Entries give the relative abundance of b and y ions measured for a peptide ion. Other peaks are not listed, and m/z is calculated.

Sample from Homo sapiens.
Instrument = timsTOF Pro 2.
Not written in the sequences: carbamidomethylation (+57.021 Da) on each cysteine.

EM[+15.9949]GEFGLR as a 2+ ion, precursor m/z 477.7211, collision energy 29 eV
> [345.224,9999] y3
> [492.293,9804] y4
> [621.336,4370] y5
> [667.239,874] b6
> [678.357,8642] y6

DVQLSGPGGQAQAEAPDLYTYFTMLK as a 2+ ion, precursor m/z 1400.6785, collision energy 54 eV
> [600.299,4765] b6
> [939.453,9999] b10
> [1010.490,2055] b11
> [1066.528,6913] y8
> [1138.549,5234] b12
> [1209.586,4392] b13
> [1294.639,5981] y10
> [1391.692,5419] y11
> [1662.808,5048] y14

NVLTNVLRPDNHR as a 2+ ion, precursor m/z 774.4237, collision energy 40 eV
> [426.221,7524] y3
> [638.300,917] y5
> [910.547,6420] b8
> [1122.627,826] b10
> [1236.670,9999] b11

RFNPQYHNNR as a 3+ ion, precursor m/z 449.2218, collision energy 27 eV
> [258.140,3418] b4++
> [270.635,3130] y4++
> [304.177,3354] b2
> [352.167,4152] y5++
> [403.205,1246] y3
> [418.220,9999] b3
> [464.723,1054] y7++
> [540.264,2651] y4
> [643.331,3291] b5
> [703.327,4729] y5
> [806.394,4982] b6
> [831.386,1661] y6
> [1189.550,735] y9

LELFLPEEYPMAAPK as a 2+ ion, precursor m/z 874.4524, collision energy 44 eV
> [243.134,292] b2
> [244.166,359] y2
> [315.203,626] y3
> [356.218,3195] b3
> [386.240,513] y4
> [503.286,4799] b4
> [517.280,204] y5
> [614.333,3425] y6
> [616.370,1684] b5
> [713.423,246] b6
> [777.396,1385] y7
> [842.466,39] b7
> [906.439,1297] y8
> [971.508,316] b8
> [1035.482,974] y9
> [1132.534,9999] y10
> [1134.572,243] b9
> [1231.625,207] b10
> [1245.618,1290] y11
> [1362.665,81] b11
> [1392.687,151] y12
> [1433.702,127] b12
> [1504.739,155] b13
> [1505.771,176] y13
> [1634.813,95] y14

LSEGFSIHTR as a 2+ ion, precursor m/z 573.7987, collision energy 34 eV
> [387.187,4277] b4
> [413.226,5434] y3
> [526.310,4045] y4
> [613.342,4218] y5
> [760.410,3005] y6
> [817.432,9999] y7
> [946.474,6357] y8
> [1033.506,6645] y9

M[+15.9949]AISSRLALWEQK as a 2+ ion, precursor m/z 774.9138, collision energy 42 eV
> [506.228,4223] b5
> [590.293,5454] y4
> [703.377,2995] y5
> [774.414,4653] y6
> [775.413,3530] b7
> [846.450,9999] b8
> [959.534,4812] b9
> [1145.614,8500] b10

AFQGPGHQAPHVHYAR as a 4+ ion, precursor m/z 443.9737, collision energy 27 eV
> [409.219,6342] y3
> [440.233,9999] y7++
> [475.751,6718] y8++
> [546.278,5224] y4
> [608.310,7089] y10++
> [636.821,5820] y11++
> [645.347,6640] y5
> [685.347,4702] y12++
> [713.858,4553] y13++
> [782.406,2986] y6
> [879.458,6415] y7
> [894.422,3208] b9
> [950.495,3879] y8
> [1078.554,671] y9

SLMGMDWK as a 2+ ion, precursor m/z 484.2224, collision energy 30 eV
> [333.192,1869] y2
> [389.185,1255] b4
> [448.219,1163] y3
> [579.260,1908] y4
> [635.253,810] b6
> [636.281,4326] y5
> [767.321,9999] y6
> [880.406,797] y7

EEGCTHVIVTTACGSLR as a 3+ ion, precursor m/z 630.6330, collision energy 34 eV
> [316.114,891] b3
> [357.629,1921] b6++
> [375.235,2812] y3
> [382.690,1267] y7++
> [407.163,2257] b7++
> [432.257,3130] y4
> [433.213,2278] y8++
> [463.705,2553] b8++
> [513.240,2475] b9++
> [563.763,1999] b10++
> [592.287,9999] y5
> [614.287,1426] b11++
> [657.353,1346] y12++
> [663.324,3940] y6
> [714.251,1286] b6
> [764.372,2751] y7
> [813.320,1168] b7
> [816.403,3464] y15++
> [865.420,1505] y8
> [926.404,1722] b8
> [964.488,2099] y9
> [1025.472,1109] b9
> [1077.572,1921] y10
> [1126.520,436] b10
> [1176.641,1089] y11
> [1227.567,1109] b11
> [1313.699,1366] y12

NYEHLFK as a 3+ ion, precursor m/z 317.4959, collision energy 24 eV
> [278.114,709] b2
> [294.181,6928] y2
> [337.187,9999] y5++
> [407.265,5903] y3
> [544.324,4409] y4
> [673.367,6533] y5